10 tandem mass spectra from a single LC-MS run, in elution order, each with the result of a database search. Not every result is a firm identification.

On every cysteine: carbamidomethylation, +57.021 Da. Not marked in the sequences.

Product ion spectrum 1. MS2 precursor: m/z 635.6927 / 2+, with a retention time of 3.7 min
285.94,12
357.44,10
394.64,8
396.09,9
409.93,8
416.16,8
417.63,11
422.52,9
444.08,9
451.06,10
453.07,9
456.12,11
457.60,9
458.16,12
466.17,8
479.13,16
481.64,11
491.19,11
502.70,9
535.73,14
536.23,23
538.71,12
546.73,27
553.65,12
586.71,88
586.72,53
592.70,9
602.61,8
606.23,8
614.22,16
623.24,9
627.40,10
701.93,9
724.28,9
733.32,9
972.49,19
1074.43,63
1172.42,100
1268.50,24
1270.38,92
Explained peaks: none
Peptide: no confident match

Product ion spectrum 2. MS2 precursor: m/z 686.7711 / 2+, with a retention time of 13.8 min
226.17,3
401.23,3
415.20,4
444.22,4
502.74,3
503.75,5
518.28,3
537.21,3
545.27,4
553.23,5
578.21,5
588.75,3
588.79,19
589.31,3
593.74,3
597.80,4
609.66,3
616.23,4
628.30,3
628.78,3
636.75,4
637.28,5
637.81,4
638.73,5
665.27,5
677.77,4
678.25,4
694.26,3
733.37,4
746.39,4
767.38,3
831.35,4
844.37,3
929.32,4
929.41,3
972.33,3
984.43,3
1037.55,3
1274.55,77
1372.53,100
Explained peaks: none
Peptide: not identified

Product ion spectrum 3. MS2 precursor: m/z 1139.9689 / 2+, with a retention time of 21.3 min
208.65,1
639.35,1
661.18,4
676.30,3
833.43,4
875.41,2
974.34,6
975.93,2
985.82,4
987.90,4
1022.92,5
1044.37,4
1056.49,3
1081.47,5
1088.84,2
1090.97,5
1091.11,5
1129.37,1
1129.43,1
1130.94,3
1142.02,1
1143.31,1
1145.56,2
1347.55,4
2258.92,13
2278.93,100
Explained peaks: none
Peptide: unidentified

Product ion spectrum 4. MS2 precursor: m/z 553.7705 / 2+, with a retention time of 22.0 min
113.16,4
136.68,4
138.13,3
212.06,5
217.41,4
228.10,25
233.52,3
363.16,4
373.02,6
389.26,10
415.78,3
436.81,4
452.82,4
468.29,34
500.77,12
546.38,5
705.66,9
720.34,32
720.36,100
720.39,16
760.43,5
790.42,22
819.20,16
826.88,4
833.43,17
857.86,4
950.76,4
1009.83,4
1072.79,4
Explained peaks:
389.26,y3
720.36,y6
833.43,y7
Peptide: DGTISEDTIR, about even

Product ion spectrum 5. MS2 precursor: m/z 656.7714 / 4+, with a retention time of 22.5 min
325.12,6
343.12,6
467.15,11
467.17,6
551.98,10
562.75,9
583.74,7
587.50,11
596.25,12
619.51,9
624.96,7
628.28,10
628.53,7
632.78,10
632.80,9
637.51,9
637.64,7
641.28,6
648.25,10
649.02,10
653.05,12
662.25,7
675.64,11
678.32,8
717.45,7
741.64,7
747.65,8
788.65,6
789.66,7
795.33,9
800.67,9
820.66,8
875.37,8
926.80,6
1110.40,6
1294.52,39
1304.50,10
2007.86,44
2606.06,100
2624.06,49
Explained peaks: none
Peptide: no reliable match

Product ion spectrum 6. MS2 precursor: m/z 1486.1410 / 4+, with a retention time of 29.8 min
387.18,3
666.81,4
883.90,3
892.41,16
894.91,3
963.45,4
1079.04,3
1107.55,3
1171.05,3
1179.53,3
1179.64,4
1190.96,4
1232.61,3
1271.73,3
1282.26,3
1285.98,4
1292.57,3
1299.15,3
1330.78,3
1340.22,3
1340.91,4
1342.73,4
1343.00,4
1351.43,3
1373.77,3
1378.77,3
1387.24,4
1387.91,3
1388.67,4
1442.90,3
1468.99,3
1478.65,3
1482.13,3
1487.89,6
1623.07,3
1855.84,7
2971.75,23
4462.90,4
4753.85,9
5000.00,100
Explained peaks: none
Peptide: not identified

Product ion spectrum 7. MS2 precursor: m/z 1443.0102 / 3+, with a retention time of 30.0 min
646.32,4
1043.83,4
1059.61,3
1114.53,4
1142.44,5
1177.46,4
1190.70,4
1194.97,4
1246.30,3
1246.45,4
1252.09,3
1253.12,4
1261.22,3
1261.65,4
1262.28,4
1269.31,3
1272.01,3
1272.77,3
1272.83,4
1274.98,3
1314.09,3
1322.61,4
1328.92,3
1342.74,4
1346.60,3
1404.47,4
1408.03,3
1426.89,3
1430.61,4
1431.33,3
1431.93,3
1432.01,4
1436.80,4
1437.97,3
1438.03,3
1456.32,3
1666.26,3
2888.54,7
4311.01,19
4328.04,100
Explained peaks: none
Peptide: unidentified

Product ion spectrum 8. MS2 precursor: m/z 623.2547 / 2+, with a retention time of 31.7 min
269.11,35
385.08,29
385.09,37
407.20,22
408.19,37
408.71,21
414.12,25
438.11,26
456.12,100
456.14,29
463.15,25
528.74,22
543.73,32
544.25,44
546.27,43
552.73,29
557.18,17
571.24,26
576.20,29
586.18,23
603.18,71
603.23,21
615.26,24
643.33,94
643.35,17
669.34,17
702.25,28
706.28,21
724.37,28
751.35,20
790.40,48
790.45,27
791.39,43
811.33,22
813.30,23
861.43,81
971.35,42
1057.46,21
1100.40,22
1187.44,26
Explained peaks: none
Peptide: no reliable match

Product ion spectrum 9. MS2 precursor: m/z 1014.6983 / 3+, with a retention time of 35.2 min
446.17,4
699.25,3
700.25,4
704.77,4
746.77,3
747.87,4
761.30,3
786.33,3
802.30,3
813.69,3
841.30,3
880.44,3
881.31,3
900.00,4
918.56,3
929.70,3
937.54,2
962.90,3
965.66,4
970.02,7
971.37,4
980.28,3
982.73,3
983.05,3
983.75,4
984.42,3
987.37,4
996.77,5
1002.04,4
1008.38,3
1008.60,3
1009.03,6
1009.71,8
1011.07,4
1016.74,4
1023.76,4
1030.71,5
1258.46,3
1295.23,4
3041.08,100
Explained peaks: none
Peptide: unassigned

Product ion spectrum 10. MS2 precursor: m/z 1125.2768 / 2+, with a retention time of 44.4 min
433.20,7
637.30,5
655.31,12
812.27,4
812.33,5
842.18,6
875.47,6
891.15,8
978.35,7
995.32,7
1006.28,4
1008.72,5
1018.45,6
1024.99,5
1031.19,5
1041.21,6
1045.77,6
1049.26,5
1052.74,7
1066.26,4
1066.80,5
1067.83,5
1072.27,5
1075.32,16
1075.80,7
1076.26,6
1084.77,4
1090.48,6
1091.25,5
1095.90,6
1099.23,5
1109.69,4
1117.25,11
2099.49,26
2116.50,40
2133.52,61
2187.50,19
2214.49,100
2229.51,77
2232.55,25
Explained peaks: none
Peptide: unassigned

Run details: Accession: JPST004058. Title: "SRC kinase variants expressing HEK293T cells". Material from Homo sapiens was analysed. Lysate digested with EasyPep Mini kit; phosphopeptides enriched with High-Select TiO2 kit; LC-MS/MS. The digesting enzyme was trypsin.